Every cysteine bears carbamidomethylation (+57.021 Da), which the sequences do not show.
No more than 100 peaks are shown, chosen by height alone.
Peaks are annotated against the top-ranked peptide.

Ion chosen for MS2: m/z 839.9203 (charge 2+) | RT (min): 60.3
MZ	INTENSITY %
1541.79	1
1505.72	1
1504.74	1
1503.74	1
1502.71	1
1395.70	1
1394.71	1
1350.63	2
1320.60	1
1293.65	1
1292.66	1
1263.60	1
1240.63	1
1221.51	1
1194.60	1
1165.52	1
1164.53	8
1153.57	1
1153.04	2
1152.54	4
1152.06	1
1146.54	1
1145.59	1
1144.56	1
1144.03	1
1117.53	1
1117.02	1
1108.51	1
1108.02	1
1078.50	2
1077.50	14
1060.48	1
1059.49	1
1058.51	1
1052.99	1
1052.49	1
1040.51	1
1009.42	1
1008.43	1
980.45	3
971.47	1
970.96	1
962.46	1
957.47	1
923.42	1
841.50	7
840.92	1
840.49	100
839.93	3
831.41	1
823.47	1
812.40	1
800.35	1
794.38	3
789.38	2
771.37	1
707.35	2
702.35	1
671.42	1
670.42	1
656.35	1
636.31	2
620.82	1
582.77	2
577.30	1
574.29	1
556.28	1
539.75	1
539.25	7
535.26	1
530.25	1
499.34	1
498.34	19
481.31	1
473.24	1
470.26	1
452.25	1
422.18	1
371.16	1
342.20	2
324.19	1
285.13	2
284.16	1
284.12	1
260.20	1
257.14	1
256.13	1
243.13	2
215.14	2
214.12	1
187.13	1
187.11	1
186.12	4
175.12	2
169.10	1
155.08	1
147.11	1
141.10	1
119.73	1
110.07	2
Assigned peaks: none
Hits: no peptide assigned
Neutral mass: 1677.826 Da

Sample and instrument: Organism(s): Homo sapiens. Conditions of this sample: material: colon biopsy tissue; clinical group: severe ulcerative colitis; treatment: none (no infliximab history). Proteolysis was carried out with trypsin. Run on Orbitrap Exploris 480, fragmented with HCD.